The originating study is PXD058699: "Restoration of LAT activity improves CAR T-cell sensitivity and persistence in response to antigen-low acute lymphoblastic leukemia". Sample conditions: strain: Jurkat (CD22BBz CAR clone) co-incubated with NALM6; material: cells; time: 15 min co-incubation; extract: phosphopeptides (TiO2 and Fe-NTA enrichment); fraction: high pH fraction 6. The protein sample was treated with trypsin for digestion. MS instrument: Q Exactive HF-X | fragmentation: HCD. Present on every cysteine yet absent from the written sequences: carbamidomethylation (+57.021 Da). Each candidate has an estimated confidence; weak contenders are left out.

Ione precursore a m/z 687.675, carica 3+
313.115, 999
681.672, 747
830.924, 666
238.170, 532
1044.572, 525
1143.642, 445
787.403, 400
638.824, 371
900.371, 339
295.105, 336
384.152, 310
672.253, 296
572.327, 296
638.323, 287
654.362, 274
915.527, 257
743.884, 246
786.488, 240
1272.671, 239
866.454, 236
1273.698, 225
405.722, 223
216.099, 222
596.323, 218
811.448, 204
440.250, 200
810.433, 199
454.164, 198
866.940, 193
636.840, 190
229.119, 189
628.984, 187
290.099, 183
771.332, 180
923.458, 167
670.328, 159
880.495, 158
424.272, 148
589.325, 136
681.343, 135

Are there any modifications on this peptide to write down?
Yes. To be listed: a SILAC label on K13 and a SILAC label on K19.

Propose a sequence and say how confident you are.
QSNASSDVEVEEK[Label:2H(4)]ETSVSK[Label:2H(4)]
Conf.: 99%

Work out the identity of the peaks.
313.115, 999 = b(3)-NH3
681.672, 747 = p-H2O³⁺
830.924, 666 = y(15)²⁺
238.170, 532 = y(2)
1044.572, 525 = y(9)
1143.642, 445 = y(10)
787.403, 400 = y(14)²⁺
638.824, 371 = ?
900.371, 339 = b(9)-H2O
295.105, 336 = ?
384.152, 310 = b(4)-NH3
672.253, 296 = b(7)-H2O
572.327, 296 = y(10)²⁺
638.323, 287 = ?
654.362, 274 = y(6)
915.527, 257 = y(8)
743.884, 246 = y(13)²⁺
786.488, 240 = y(7)
1272.671, 239 = y(11)
866.454, 236 = y(16)²⁺
1273.698, 225 = ?
405.722, 223 = ?
216.099, 222 = b(2)
596.323, 218 = ?
811.448, 204 = ?
440.250, 200 = ?
810.433, 199 = ?
454.164, 198 = ?
866.940, 193 = ?
636.840, 190 = y(11)²⁺
229.119, 189 = int. VE
628.984, 187 = ?
290.099, 183 = int. SSD
771.332, 180 = b(8)-H2O
923.458, 167 = y(17)²⁺
670.328, 159 = ?
880.495, 158 = ?
424.272, 148 = y(4)
589.325, 136 = ?
681.343, 135 = ?